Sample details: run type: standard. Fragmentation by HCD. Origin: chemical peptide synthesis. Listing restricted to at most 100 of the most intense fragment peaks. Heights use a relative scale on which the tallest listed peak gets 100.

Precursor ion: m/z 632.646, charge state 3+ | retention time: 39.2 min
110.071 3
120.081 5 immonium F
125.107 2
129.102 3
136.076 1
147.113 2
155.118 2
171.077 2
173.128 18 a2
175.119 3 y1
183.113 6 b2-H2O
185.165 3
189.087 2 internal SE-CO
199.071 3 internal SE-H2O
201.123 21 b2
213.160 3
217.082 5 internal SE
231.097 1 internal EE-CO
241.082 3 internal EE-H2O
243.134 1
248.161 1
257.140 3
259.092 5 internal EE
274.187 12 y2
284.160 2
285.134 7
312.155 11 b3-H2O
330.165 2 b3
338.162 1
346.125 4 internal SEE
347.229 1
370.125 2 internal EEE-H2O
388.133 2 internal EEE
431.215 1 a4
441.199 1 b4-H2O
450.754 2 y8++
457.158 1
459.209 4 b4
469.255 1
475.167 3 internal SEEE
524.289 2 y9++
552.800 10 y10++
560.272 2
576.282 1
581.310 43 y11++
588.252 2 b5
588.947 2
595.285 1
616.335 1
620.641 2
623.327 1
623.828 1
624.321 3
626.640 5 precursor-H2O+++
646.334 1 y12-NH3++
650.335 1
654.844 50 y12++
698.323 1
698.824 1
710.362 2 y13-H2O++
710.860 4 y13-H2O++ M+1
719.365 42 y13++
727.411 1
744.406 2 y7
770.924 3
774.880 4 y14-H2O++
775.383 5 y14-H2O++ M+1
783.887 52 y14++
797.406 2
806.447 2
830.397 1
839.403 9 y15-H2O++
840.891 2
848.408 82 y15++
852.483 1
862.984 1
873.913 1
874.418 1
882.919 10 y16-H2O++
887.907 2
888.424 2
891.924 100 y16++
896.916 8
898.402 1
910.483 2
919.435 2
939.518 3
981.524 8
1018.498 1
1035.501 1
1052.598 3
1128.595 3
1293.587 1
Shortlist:
1. LSEEEFGGFRIGNGEVR: 0.99
Elemental formula: C82H126N24O28
Matched intensity: 83%
Residues the ladder does not order: I11-E15